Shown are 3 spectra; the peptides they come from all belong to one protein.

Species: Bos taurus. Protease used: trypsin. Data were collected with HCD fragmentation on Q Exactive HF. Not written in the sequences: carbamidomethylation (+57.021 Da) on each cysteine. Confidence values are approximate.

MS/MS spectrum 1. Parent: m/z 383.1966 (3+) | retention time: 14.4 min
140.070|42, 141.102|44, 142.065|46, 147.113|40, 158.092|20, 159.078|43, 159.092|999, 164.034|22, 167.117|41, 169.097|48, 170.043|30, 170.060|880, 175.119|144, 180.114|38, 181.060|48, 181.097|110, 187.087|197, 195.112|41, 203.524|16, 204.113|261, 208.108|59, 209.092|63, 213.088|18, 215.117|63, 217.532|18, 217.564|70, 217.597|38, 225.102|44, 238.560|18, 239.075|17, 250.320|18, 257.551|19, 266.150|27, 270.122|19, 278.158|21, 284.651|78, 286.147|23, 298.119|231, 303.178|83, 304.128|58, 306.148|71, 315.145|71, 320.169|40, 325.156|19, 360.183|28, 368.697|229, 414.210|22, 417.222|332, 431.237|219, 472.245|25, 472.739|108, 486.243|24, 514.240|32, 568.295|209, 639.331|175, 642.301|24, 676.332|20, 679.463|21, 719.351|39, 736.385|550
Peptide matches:
- WQPPAHQQR | 0.99
Ion assignments: 159.092 [immonium W] | 736.385 [y6] | 417.222 [y7^2] | 298.119 [b2-NH3] | 368.697 [y6^2] | 431.237 [y3] | 568.295 [y4] | 639.331 [y5] | 175.119 [y1] | 472.739 [y8-NH3^2] | 303.178 [y2] | 284.651 [y4^2] | 315.145 [b2] | 169.097 [int PA] | 141.102 [int PA-CO] | 167.117 [int PP-CO] | 195.112 [int PP] | 320.169 [y5^2] | 719.351 [y6-NH3] | 360.183 [y6-NH3^2] | 266.150 [int PPA] | 414.210 [y3-NH3] | 158.092 [y1-NH3]

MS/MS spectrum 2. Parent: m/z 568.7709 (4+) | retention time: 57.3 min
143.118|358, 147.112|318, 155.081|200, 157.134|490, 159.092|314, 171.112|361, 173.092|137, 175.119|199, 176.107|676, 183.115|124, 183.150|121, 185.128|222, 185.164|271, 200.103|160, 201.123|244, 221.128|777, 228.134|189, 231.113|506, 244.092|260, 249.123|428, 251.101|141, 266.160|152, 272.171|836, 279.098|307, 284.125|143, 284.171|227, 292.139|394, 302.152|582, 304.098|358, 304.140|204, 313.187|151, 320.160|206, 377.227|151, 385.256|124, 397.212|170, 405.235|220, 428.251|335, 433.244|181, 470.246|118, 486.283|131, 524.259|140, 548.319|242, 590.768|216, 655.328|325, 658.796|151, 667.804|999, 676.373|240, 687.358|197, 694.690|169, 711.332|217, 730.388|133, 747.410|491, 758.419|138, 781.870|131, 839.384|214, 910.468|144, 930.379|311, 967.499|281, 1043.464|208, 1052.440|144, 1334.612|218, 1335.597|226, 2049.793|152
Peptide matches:
- FTAIYDAGVPGHLCDGQWHK | 0.99
Ion assignments: 667.804 [y11^2] | 221.128 [a2] | 302.152 [b3-H2O] | 231.113 [b2-H2O] | 249.123 [b2] | 292.139 [int PGH] | 655.328 [y5] | 147.112 [y1] | 159.092 [immonium W] | 930.379 [y7] | 244.092 [int DAG] | 284.171 [y2] | 1334.612 [y11] | 711.332 [b6] | 590.768 [y9^2] | 839.384 [b8] | 1043.464 [y8] | 320.160 [b3] | 433.244 [b4] | 266.160 [y2-H2O] | 658.796 [y11-H2O^2] | 470.246 [y3]
Probable co-eluting peptide: GLGYAQYLPR (2+, m/z 569.31): 171.112 [b2] | 175.119 [y1] | 228.134 [b3] | 272.171 [y2] | 385.256 [y3] | 548.319 [y4] | 676.373 [y5] | 747.410 [y6] | 967.499 [y8]

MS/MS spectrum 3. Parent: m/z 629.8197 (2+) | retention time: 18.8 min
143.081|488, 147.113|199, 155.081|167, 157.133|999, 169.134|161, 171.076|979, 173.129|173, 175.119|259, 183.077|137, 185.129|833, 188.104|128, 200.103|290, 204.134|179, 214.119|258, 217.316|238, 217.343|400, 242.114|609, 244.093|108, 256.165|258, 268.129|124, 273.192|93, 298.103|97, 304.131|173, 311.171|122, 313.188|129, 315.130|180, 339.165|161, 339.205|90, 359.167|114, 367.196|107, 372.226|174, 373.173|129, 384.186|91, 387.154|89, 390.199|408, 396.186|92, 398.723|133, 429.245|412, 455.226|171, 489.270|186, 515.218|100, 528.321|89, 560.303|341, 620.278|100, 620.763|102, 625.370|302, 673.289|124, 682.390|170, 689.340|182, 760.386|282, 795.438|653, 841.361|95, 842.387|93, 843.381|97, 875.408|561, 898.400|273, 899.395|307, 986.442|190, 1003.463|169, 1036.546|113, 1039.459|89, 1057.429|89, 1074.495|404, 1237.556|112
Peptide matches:
- ALAQDAEAVNEK | 0.99
Ion assignments: 157.133 [a2] | 185.129 [b2] | 875.408 [y8] | 390.199 [y3] | 1074.495 [y10] | 560.303 [y5] | 760.386 [y7] | 256.165 [b3] | 147.113 [y1] | 986.442 [y9-NH3] | 489.270 [y4] | 689.340 [y6] | 315.130 [int AQD] | 1003.463 [y9] | 373.173 [y3-NH3] | 313.188 [int LAQ] | 367.196 [b4-NH3] | 387.154 [int DAEA]

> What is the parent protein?
Laminin subunit alpha-2 (LAMA2, F1MMT2).